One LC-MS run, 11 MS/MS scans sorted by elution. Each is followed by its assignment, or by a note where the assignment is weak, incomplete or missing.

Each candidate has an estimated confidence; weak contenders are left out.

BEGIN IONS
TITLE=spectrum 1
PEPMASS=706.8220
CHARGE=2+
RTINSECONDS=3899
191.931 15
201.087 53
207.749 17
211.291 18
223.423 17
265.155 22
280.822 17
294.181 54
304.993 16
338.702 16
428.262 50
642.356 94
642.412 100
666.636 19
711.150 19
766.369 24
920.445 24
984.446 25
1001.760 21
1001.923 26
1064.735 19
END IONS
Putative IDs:
1. EAIDAM[Oxidation]NDKDFK (fairly high, 90%)
Intensity explained: 27% | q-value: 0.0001 | Species: Chlorobaculum tepidum | Residues whose order the peaks leave open: E1-A2, I3-D4, A5-M6, N7-D10, F11-K12
Fragment annotation: b2 at 201.087; y2 at 294.181; y6 at 766.369; y8-CH4SO at 920.445; y8 at 984.446

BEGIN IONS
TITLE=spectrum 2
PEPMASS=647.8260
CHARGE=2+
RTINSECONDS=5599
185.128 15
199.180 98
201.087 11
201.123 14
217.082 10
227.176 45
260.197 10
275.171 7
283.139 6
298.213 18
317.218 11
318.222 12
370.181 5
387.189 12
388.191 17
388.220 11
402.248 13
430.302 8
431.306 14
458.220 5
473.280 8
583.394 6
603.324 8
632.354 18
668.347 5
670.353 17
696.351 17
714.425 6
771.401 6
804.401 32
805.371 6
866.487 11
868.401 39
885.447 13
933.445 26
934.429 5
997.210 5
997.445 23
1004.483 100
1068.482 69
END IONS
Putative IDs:
1. LIAEGDFM[Oxidation]GAVR (fairly high, 90%)
Intensity explained: 67% | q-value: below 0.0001 | Species: Chlorobaculum tepidum | Residues whose order the peaks leave open: G5-D6, F7-M8, G9-R12
Fragment annotation: a2 at 199.180; AE internal at 201.087; b2 at 227.176; b3 at 298.213; y4 at 402.248; y6-CH4SO at 632.354; y6 at 696.351; y8-CH4SO at 804.401; y8 at 868.401; y9-CH4SO at 933.445; y9 at 997.445; y10-CH4SO at 1004.483; y10 at 1068.482
Likely co-fragmented peptide: ALLINTPANPSGK (2+, m/z 648.37): b2 at 185.128; y4 at 388.220; y7 at 670.353; y8 at 771.401; y9 at 885.447

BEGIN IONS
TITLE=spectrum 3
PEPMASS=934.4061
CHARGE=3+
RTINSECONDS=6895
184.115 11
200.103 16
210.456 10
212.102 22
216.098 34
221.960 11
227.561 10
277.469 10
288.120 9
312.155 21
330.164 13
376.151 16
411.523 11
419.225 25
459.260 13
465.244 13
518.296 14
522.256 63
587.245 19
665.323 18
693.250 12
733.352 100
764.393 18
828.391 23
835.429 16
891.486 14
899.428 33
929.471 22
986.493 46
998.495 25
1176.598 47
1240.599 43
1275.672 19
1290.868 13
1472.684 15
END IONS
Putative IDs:
1. TNMDEFAM[Oxidation]GSSNENSAIGPVPNPYDK (very low, 30%)
2. TNM[Oxidation]DEFAMGSSNENSAIGPVPNPYDK (very low, 25%)
3. another sequence or form (low, 45%)
Fragment annotation under the best match: b2 at 216.098; PYD internal at 376.151; y8(2+) at 465.244; y4 at 522.256; PNPYD internal at 587.245; y6 at 733.352; y8 at 929.471; y9 at 986.493
Likely co-fragmented peptide: LTDAQVGNAVAYM[Oxidation]VGQSK (2+, m/z 934.47): b3 at 330.164; y4 at 419.225; y5 at 518.296; y7 at 828.391; y8 at 899.428; y9 at 998.495; y12 at 1240.599

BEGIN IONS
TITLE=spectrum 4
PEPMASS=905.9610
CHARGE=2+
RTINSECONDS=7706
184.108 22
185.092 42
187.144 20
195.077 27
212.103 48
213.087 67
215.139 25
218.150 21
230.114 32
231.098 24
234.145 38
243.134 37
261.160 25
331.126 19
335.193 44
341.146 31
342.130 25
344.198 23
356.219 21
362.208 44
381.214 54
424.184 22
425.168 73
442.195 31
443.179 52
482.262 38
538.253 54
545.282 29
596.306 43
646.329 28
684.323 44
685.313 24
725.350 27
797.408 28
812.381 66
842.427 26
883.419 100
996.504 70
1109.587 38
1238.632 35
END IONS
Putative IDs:
1. QTETLELIASENFTSK (high, 99%)
Intensity explained: 68% | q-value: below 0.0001 | Species: Chlorobaculum tepidum | Residues whose order the peaks leave open: Q1-T2, E3-L5, S15-K16
Fragment annotation: TL-CO internal at 187.144; b2-H2O at 212.103; b2-NH3 at 213.087; TL internal at 215.139; b2 at 230.114; TE internal at 231.098; y2 at 234.145; LE internal at 243.134; SEN internal at 331.126; y3 at 335.193; b3-H2O at 341.146; b3-NH3 at 342.130; LEL internal at 356.219; b4-H2O at 442.195; b4-NH3 at 443.179; y4 at 482.262; y5 at 596.306; b6-H2O at 684.323; b6-NH3 at 685.313; y6 at 725.350; b7-H2O at 797.408; y7 at 812.381; y8 at 883.419; y9 at 996.504; y10 at 1109.587; y11 at 1238.632

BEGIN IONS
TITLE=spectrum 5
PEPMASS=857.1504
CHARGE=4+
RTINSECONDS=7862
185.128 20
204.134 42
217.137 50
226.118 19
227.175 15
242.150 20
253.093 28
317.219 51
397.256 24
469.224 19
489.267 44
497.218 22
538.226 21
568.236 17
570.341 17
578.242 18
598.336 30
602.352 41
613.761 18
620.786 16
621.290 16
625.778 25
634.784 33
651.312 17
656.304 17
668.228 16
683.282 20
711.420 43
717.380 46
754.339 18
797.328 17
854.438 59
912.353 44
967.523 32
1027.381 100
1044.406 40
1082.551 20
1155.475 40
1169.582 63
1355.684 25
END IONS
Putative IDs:
1. MIDHGENDDKIIAVAADDM[Oxidation]SVSDIHDIGDLGK (high, 99%)
Intensity explained: 73% | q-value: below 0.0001 | Species: Chlorobaculum tepidum | Residues whose order the peaks leave open: M1-H4, G5-E6, I12-M19, S20-V21, G28-D29, G31-K32
Fragment annotation: IA internal at 185.128; y2 at 204.134; a2 at 217.137; II internal at 227.175; AVA internal at 242.150; DH internal at 253.093; y3 at 317.219; a4 at 469.224; y5 at 489.267; b4 at 497.218; b10(2+) at 578.242; y6 at 602.352; b11-H2O(2+) at 625.778; b11(2+) at 634.784; b6 at 683.282; y7 at 717.380; b7 at 797.328; y8 at 854.438; b8 at 912.353; y9 at 967.523; b9 at 1027.381; y10 at 1082.551; b10 at 1155.475; y11 at 1169.582; y13 at 1355.684

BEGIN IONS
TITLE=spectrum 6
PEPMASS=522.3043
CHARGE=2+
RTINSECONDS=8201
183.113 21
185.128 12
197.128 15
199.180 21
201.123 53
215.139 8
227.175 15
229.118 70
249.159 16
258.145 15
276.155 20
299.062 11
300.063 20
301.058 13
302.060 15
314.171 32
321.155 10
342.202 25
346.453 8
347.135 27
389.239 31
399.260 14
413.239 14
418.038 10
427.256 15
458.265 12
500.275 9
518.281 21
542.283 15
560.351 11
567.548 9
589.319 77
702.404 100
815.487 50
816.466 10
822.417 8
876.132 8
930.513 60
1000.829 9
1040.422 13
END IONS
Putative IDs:
1. LDILAEIEK (high, 99%)
Intensity explained: 69% | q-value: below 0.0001 | Species: Chlorobaculum tepidum | Residues whose order the peaks leave open: E8-K9
Fragment annotation: LA internal at 185.128; IL-CO internal at 199.180; a2 at 201.123; IL internal at 227.175; b2 at 229.118; y2-H2O at 258.145; y2 at 276.155; LAE internal at 314.171; b3 at 342.202; y3 at 389.239; DILA internal at 413.239; ILAE internal at 427.256; y4-H2O at 500.275; y4 at 518.281; y5 at 589.319; y6 at 702.404; y7 at 815.487; y8 at 930.513

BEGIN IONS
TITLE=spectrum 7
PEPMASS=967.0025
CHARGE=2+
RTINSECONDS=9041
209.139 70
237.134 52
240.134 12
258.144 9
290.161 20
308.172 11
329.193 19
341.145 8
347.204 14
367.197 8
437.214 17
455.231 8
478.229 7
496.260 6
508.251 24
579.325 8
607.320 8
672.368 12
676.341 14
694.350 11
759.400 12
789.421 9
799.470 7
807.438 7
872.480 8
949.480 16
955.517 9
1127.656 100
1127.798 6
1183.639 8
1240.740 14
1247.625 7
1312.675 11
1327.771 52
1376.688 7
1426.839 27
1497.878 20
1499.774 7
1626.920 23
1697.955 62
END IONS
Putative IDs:
1. LSGLSVEDIM[Oxidation]LSPIDTAR (fairly high, 90%)
Intensity explained: 17% | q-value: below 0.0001 | Species: Chlorobaculum tepidum | Residues whose order the peaks leave open: L1-G3, L4-V6, D8-M10, P13-D15, T16-R18
Fragment annotation: b3-H2O at 240.134; b3 at 258.144; y3-H2O at 329.193; y3 at 347.204; y6 at 672.368; y7 at 759.400; y8 at 872.480; y9-CH4SO at 955.517; y11-CH4SO at 1183.639; y11 at 1247.625; y12-CH4SO at 1312.675; y12 at 1376.688

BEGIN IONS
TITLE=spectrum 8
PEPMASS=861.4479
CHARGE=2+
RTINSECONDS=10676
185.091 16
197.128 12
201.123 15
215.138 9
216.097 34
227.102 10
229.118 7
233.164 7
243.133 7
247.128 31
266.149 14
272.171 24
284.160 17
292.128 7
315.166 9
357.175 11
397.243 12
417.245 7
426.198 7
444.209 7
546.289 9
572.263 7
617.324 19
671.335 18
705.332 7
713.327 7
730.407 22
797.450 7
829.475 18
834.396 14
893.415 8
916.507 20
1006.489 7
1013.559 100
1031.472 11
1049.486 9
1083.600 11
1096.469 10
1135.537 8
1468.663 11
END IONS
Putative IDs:
1. SQVEQVYQSLLTVVE (high, 99%)
Intensity explained: 28% | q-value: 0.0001 | Species: Chlorobaculum tepidum | Residues whose order the peaks leave open: S1-Q2, Q8-S9, L10-V13, V14-E15
Fragment annotation: b2 at 216.097; y2-H2O at 229.118; y2 at 247.128; b3 at 315.166; QVE internal at 357.175; b4-H2O at 426.198; b4 at 444.209; b5 at 572.263; b6 at 671.335; b7 at 834.396; b9-H2O at 1031.472; b9 at 1049.486
Likely co-fragmented peptide: TSIGYYAHIEFDAVPSVIAEIER (3+, m/z 860.77): y3 at 417.245; y4 at 546.289; y5 at 617.324; y6 at 730.407; y7 at 829.475; b8 at 893.415; y8 at 916.507; b9 at 1006.489; y9 at 1013.559; b10 at 1135.537; b13 at 1468.663

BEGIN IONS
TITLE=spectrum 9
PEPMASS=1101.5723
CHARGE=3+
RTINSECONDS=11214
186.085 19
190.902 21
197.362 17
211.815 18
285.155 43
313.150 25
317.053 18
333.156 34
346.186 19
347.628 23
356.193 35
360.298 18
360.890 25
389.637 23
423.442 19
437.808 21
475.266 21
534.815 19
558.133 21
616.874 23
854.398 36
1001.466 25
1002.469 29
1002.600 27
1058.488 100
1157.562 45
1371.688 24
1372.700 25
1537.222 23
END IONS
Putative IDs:
1. AVNAFINVVTSTLKSGDDVTLVGFGTFTTGDR (low, 60%)
2. another sequence or form (low, 40%)
Fragment annotation: b3 at 285.155; NAF internal at 333.156; b4 at 356.193; y8 at 854.398; y9 at 1001.466; y9 13C at 1002.469; y10 at 1058.488; y11 at 1157.562; y13 at 1371.688; y13 13C at 1372.700

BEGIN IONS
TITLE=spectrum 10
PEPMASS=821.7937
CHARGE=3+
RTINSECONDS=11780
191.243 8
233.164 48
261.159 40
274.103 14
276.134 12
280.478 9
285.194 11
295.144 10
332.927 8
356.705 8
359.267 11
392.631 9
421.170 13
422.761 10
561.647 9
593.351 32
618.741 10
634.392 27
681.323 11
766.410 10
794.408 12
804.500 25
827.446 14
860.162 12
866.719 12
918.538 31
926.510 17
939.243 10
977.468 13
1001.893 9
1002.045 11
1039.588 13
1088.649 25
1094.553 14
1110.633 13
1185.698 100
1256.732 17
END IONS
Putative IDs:
1. LFFSGEINSVIAPGLNGLFQVLK (high, 99%)
Intensity explained: 71% | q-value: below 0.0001 | Species: Chlorobaculum tepidum | Residues whose order the peaks leave open: L1-F2, F3-E6, N8-V10, G14-L15, G17-L18, F19-Q20, V21-K23
Fragment annotation: a2 at 233.164; b2 at 261.159; SGE internal at 274.103; FQ internal at 276.134; FF internal at 295.144; y3 at 359.267; FSGE internal at 421.170; y11(2+) at 593.351; y5 at 634.392; b6 at 681.323; a7 at 766.410; b7 at 794.408; y7 at 804.500; y8 at 918.538; b9-H2O at 977.468; y10 at 1088.649; b10 at 1094.553; y11 at 1185.698; y12 at 1256.732

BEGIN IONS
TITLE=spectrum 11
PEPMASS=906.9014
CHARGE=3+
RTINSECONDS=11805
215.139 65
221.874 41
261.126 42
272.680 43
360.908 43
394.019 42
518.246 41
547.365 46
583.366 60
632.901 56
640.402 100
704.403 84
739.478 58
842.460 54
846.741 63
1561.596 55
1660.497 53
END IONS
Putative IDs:
1. SNLLVKNLLLGVLVIALAAVPLM[Oxidation]SLK (low, 60%)
2. another sequence or form (low, 40%)
Fragment annotation: b11(2+) at 583.366; b12(2+) at 632.901; y6-CH4SO at 640.402; y6 at 704.403

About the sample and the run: The sample was prepared from Chlorobaculum tepidum TLS. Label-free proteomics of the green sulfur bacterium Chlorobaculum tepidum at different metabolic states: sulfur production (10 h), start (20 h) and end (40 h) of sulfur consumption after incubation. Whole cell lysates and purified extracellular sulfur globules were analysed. Sample conditions: material: whole cell lysate; time: 20 hours post incubation. Protease for the digest: trypsin. The method of fragmentation was HCD.